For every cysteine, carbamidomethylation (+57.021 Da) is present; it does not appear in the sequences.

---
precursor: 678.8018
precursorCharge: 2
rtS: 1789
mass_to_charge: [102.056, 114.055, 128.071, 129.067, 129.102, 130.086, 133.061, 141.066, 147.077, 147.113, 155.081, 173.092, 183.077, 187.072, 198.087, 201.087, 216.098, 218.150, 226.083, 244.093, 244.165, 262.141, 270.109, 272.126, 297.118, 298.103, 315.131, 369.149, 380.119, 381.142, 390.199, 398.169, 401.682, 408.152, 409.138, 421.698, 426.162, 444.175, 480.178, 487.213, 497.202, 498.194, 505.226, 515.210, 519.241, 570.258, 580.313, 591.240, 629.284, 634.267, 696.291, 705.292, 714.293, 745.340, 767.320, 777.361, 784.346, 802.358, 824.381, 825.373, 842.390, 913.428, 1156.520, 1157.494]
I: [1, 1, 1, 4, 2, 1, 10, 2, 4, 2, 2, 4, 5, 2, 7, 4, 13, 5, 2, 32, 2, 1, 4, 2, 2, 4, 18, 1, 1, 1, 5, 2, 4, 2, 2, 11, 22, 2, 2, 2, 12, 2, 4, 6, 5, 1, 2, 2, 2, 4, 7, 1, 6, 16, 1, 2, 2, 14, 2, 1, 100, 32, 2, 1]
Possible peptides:
- EANQ[+0.9840]APPEEQDK - 95%
Modified residues: deamidation on Q4
Calculated mass: 1355.5841 Da
Precursor error: +3.6 ppm
Backbone bonds with an ion: 9 of 11
Species: Homo sapiens
Measured neutral mass: 1355.589 Da
Peak labels: {"a1": 102.056, "y1-H2O": 129.102, "y1-NH3": 130.086, "y1": 147.113, "a2": 173.092, "b2-H2O": 183.077, "b2": 201.087, "int NQ[+0.9840]-CO": 216.098, "int NQ[+0.9840]": 244.093, "y2": 262.141, "b3-H2O": 297.118, "b3-NH3": 298.103, "b3": 315.131, "y3": 390.199, "y7++": 421.698, "b4-H2O": 426.162, "b4": 444.175, "a5": 487.213, "b5-H2O": 497.202, "b5": 515.210, "y4": 519.241, "y6": 745.340, "y7-H2O": 824.381, "y7-NH3": 825.373, "y7": 842.390, "y8": 913.428, "y10": 1156.520}

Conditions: The sample comes from Homo sapiens. Recorded for this sample: material: colorectal tissue, microdissected cells (FFPE); clinical group: adenoma. The sample was digested using trypsin. Fragmentation method: HCD.